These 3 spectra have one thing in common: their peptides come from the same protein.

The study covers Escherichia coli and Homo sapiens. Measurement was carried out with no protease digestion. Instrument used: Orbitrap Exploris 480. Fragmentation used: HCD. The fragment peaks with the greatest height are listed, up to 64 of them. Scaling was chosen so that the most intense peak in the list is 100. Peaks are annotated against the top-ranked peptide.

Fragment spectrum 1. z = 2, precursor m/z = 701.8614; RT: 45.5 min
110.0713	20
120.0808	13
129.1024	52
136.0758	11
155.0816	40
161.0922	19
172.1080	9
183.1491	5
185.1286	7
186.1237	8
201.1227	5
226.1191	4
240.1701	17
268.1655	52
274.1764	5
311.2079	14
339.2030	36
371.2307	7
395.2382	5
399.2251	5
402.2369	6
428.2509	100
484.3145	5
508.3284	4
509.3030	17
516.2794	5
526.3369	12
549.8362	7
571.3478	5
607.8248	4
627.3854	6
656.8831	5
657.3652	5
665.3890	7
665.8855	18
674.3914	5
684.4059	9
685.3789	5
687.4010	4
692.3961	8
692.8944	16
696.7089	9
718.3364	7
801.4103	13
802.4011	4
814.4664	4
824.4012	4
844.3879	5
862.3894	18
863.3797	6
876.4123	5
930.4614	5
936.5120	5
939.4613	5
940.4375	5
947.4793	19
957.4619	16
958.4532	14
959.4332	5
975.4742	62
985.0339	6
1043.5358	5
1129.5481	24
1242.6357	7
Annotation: y2 161.0922, internal GIP 268.1655, y3 274.1764, internal PGLA 339.2030, b4 402.2369, y5 428.2509, b5 516.2794, b7 718.3364, b9-H2O 844.3879, b9 862.3894, a10 947.4793, b10-H2O 957.4619, b10-NH3 958.4532, b10 975.4742, b12 1129.5481, b13 1242.6357
Peptide matches:
- SSKVNSDSGIPGLAA [confident]

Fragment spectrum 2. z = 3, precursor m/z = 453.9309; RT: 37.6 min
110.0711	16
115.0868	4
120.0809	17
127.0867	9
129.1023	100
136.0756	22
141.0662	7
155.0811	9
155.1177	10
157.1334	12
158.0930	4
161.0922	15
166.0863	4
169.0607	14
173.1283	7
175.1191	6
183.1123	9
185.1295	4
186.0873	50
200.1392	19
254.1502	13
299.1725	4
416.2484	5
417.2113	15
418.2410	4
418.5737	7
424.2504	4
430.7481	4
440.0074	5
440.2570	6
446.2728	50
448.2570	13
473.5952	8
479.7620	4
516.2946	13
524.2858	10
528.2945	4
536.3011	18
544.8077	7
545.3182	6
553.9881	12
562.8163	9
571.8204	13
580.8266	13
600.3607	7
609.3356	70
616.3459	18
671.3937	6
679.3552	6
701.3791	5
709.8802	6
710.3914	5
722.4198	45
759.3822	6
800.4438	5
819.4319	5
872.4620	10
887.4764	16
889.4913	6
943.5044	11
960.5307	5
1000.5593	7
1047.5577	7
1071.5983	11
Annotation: y2 161.0922, b2-NH3 183.1123, b2 200.1392, y8(2+) 416.2484, precursor-NH3(3+) 448.2570, y10(2+) 524.2858, b10(2+) 536.3011, y11-H2O(2+) 571.8204, y11(2+) 580.8266, y12(2+) 616.3459, y7-NH3 701.3791, y9-NH3 943.5044, y9 960.5307, b9 1000.5593, y10 1047.5577, b10 1071.5983
Peptide matches:
- KALSELRAMAKAA [confident]

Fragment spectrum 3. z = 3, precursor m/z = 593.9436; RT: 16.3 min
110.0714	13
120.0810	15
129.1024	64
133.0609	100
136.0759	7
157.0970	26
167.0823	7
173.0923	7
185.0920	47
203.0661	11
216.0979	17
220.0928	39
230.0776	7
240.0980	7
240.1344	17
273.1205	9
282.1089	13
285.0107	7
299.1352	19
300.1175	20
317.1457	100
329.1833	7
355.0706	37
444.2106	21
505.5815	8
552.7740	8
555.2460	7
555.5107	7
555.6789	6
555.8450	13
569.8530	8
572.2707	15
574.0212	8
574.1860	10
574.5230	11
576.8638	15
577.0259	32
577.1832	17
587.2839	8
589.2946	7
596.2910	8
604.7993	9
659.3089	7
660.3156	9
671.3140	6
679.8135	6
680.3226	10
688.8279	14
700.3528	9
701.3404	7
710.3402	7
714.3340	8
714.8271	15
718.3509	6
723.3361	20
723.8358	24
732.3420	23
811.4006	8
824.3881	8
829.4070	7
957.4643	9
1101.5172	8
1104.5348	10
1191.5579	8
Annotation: imm(F) 120.0810, y1 133.0609, internal SP-CO 157.0970, internal SP-H2O 167.0823, internal SP 185.0920, y2-NH3 203.0661, internal SQ 216.0979, y2 220.0928, b2-H2O 240.1344, internal SQG 273.1205, y3-H2O 299.1352, y3-NH3 300.1175, y3 317.1457, b3 329.1833, b4 444.2106, b9(2+) 552.7740, b5-NH3 555.2460, b5 572.2707, b10-H2O(2+) 587.2839, b10(2+) 596.2910, b11(2+) 660.3156, b12-H2O(2+) 679.8135, b12-NH3(2+) 680.3226, b12(2+) 688.8279, b13-H2O(2+) 723.3361, b13-NH3(2+) 723.8358, b13(2+) 732.3420, b7-H2O 811.4006, b15(2+) 824.3881, b7 829.4070, b8 957.4643, b9 1104.5348, b10 1191.5579
Peptide matches:
- KEADQKEQFSQGSPSN [confident]

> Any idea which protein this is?
Fructose-2,6-bisphosphatase TIGAR (TIGAR, Q9NQ88, Homo sapiens).

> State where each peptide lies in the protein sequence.
KALSELRAMAKAA (98-110), KEADQKEQFSQGSPSN (145-160), SSKVNSDSGIPGLAA (177-191).

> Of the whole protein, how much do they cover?
44/270 residues (16%).